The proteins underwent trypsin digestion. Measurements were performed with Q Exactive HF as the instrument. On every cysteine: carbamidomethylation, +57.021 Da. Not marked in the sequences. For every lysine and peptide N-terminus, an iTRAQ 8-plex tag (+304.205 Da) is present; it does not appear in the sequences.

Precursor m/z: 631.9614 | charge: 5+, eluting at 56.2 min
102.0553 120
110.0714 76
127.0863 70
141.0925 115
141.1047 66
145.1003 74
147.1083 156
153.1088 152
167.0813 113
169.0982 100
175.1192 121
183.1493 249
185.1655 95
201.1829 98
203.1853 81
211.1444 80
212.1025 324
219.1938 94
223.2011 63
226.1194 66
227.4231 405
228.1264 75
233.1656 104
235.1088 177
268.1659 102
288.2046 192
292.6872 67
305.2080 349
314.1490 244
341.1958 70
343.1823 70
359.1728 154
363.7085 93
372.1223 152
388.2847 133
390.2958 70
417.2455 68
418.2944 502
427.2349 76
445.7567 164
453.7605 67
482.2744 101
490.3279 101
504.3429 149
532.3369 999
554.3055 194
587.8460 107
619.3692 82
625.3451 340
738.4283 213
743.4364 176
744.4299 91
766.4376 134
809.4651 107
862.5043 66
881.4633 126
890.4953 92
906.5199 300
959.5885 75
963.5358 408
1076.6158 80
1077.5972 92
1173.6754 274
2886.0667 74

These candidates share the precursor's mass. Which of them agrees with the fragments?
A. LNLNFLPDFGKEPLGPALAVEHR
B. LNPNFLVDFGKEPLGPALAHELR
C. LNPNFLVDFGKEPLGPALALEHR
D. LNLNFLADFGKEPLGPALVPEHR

LNPNFLVDFGKEPLGPALAHELR, candidate B. Ion types: b and y; matched: 4 for A, 17 for B, 15 for C and 4 for D.

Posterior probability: 0.99
Explained peaks: E immonium at 102.0553, H immonium at 110.0714, PA internal at 169.0982, y1 at 175.1192, PL-CO internal at 183.1493, PL internal at 211.1444, NP internal at 212.1025, GPA internal at 226.1194, PLG internal at 268.1659, y2 at 288.2046, PNF internal at 359.1728, a1 at 390.2958, y3 at 417.2455, b1 at 418.2944, y8++ at 453.7605, y9++ at 482.2744, GK internal at 490.3279, a2 at 504.3429, b2 at 532.3369, y4 at 554.3055, GKE internal at 619.3692, y5 at 625.3451, y6 at 738.4283, b4 at 743.4364, FGKE internal at 766.4376, y7 at 809.4651, a5 at 862.5043, b5 at 890.4953, y8 at 906.5199, y9 at 963.5358, y10 at 1076.6158, y11 at 1173.6754